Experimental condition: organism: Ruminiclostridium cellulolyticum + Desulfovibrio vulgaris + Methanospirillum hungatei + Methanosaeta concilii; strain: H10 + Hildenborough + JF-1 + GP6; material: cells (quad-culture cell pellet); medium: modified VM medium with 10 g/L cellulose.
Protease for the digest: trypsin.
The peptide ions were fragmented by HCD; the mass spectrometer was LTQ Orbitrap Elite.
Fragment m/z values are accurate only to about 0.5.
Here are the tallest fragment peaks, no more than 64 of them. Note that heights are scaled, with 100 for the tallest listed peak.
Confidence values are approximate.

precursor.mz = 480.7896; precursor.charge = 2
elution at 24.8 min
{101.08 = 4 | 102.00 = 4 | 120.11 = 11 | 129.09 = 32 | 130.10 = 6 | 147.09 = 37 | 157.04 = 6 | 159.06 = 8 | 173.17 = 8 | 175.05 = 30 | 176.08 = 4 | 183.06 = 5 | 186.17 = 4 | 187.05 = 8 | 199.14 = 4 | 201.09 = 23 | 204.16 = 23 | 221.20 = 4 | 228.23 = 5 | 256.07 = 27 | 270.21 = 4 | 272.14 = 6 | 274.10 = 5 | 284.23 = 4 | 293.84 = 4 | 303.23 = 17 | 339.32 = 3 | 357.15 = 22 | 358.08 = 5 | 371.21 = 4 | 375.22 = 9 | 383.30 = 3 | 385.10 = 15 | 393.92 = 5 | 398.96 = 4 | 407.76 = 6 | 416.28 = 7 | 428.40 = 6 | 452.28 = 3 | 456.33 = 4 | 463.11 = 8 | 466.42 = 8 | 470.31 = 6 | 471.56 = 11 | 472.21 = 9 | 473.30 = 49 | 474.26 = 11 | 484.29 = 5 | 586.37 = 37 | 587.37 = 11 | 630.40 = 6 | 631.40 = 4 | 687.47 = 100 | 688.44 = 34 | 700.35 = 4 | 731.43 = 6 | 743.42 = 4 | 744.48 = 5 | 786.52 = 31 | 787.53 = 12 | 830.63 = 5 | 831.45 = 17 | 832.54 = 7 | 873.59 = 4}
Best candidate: SSVTIGLVGK (confident)
Mods: none; Matched intensity: 69%; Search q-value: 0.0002; From protein: CTP synthase (pyrG, B8I598); Neutral mass: 959.565 Da; Stretches of unproven order: G9-K10
Assignments: 204.16 y2 +GK, 303.23 y3 +V, 416.28 y4 +L, 473.30 y5 +G, 586.37 y6 +I, 687.47 y7 +T, 786.52 y8 +V, 873.59 y9 +S, 175.05 b2 +SS, 274.10 b3 +V, 375.22 b4 +T, 129.09 y1-H2O, 186.17 y2-H2O, 456.33 y5-NH3, 157.04 b2-H2O, 256.07 b3-H2O, 357.15 b4-H2O, 470.31 b5-H2O, 630.40 a7, 147.09 y1 or a2, 471.56 prec-H2O++, 358.08 b4-H2O 13C, 474.26 y5 13C, 587.37 y6 13C, 688.44 y7 13C, 787.53 y8 13C